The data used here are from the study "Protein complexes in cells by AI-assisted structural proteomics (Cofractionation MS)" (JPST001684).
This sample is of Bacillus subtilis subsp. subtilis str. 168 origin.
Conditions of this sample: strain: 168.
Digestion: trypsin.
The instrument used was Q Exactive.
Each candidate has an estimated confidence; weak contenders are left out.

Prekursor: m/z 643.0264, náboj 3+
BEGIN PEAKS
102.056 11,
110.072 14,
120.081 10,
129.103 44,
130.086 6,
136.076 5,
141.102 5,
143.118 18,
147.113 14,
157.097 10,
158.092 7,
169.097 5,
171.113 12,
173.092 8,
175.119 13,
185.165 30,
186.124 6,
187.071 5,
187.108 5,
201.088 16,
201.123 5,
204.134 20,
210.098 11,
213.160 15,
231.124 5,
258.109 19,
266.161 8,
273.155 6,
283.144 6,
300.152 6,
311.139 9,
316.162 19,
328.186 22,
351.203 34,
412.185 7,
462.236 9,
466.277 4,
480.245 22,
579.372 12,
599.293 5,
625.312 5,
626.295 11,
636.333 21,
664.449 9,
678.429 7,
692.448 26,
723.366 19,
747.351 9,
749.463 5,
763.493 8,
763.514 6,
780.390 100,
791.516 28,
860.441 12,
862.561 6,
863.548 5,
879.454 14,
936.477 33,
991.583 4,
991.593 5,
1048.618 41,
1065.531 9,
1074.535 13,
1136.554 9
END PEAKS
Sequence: KHSIIIVAEGVGSGVEFGK (high, 99%)
Mass error: -0.0 ppm
Backbone bonds with an ion: 14 of 18
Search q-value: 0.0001
Protein: ATP-dependent 6-phosphofructokinase (pfkA, O34529)
Protein positions: 214-232
Measured neutral mass: 1926.057 Da
Peak assignments:
102.056 → immonium E
110.072 → immonium H
120.081 → immonium F
129.103 → y1-H2O
130.086 → y1-NH3
143.118 → internal VA-CO
147.113 → y1
157.097 → internal GV
171.113 → internal VA
173.092 → internal AE-CO
185.165 → internal IV-CO
186.124 → y2-H2O
187.071 → internal EG
187.108 → y2-NH3
201.088 → internal AE
201.123 → internal SI
204.134 → y2
213.160 → internal IV
258.109 → internal AEG
266.161 → b2
351.203 → y3
462.236 → y4-H2O
466.277 → b4
480.245 → y4
636.333 → y6
664.449 → a6
692.448 → b6
723.366 → y7
780.390 → y8
791.516 → b7
862.561 → b8
879.454 → y9
936.477 → y10
991.593 → b9
1048.618 → b10
1065.531 → y11
1136.554 → y12